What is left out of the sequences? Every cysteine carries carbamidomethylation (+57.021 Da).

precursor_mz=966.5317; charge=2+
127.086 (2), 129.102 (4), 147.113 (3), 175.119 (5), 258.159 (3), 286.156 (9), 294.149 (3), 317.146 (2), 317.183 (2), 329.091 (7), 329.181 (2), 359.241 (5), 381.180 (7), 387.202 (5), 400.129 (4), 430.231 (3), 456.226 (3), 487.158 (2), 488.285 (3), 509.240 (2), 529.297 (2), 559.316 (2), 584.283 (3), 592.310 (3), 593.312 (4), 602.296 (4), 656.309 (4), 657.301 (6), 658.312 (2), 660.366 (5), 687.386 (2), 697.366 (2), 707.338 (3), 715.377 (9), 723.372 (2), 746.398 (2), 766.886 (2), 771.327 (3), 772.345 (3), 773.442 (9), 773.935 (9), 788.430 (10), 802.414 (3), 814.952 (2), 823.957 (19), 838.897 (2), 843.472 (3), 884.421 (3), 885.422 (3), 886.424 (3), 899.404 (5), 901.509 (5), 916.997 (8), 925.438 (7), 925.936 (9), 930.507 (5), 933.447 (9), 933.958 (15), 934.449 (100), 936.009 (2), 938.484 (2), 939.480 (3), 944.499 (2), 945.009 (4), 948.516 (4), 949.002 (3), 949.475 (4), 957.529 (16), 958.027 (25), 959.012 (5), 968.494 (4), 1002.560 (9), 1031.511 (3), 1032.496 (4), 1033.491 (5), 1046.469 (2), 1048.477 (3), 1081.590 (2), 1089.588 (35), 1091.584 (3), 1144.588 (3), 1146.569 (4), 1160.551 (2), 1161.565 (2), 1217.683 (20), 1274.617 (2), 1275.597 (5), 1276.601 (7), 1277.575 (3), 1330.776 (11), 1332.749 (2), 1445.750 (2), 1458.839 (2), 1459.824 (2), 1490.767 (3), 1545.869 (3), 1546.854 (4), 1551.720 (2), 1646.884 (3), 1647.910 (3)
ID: VWTSQLKSTIQTAEALR
Chance of being right: 0.99
PTMs: none; Elemental formula: C85H142N24O27; Error: +0.6 ppm; Order not shown by the fragments: A15-L16
Peaks accounted for: 175.119 -> y1 | 258.159 -> a2 | 286.156 -> b2 | 317.146 -> int. TSQ | 317.183 -> int. KST | 329.181 -> int. SQL | 359.241 -> y3 | 387.202 -> b3 | 430.231 -> int. TSQL | 456.226 -> b4-H2O | 488.285 -> y4 | 559.316 -> y5 | 584.283 -> b5-H2O | 602.296 -> b5 | 660.366 -> y6 | 687.386 -> b12^2 | 697.366 -> b6-H2O | 715.377 -> b6 | 773.442 -> y14^2 | 788.430 -> y7 | 814.952 -> y15-H2O^2 | 823.957 -> y15^2 | 843.472 -> b7 | 901.509 -> y8 | 916.997 -> y16^2 | 930.507 -> b8 | 957.529 -> prec-H2O^2 | 958.027 -> prec-NH3^2 | 1002.560 -> y9 | 1089.588 -> y10 | 1217.683 -> y11 | 1330.776 -> y12 | 1458.839 -> y13 | 1545.869 -> y14 | 1646.884 -> y15

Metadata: Experimental condition: run type: standard. The experiment used HCD for fragmentation. The sample consists of synthetic peptides.